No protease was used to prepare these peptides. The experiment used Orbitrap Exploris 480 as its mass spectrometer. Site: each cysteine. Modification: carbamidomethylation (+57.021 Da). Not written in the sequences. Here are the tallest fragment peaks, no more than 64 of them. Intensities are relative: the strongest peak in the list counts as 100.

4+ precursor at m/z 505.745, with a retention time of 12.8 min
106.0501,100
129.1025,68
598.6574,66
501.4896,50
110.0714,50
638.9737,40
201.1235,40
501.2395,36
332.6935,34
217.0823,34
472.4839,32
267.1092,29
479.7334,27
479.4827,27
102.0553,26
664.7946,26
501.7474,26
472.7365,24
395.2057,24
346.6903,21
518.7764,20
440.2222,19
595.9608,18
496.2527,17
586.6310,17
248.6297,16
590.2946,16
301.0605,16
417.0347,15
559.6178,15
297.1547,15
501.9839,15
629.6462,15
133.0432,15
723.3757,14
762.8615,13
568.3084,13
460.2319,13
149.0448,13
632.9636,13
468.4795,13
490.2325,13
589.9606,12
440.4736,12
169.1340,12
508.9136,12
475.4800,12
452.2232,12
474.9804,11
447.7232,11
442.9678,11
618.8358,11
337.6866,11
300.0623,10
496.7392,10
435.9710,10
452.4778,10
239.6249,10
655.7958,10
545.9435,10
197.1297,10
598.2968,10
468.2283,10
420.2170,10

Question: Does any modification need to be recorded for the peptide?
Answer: Negative.

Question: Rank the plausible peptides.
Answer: HEKTPVSEKVTKCCTES - 99%

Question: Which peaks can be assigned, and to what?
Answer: 102.06 [Imm-E], 106.05 [y1], 110.07 [Imm-H], 133.04 [Imm-C(cam)], 169.13 [internal PV-28], 197.13 [internal PV], 201.12 [internal VT], 217.08 [y2-18], 239.62 [b4-18^2], 248.63 [b4^2], 267.11 [b2], 297.15 [b5^2], 337.69 [b6-18^2], 346.69 [b6^2], 395.21 [b3], 496.25 [b4], 501.24 [precursor-18^4], 501.49 [precursor-17^4], 518.78 [b9^2], 568.31 [b10^2], 595.96 [b15^3], 618.84 [b11^2], 638.97 [b16^3], 655.80 [y11-18^2], 664.79 [y11^2], 762.86 [y13^2]

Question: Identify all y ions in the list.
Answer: y1, y11 and y13.

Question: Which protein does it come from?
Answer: Albumin (ALB, P02769, Bos taurus), residues 487 to 503.

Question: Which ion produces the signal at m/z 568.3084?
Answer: The ion at m/z 568.3084 is b10^2, corresponding to the first 10 residues (HEKTPVSEKV), charge 2+.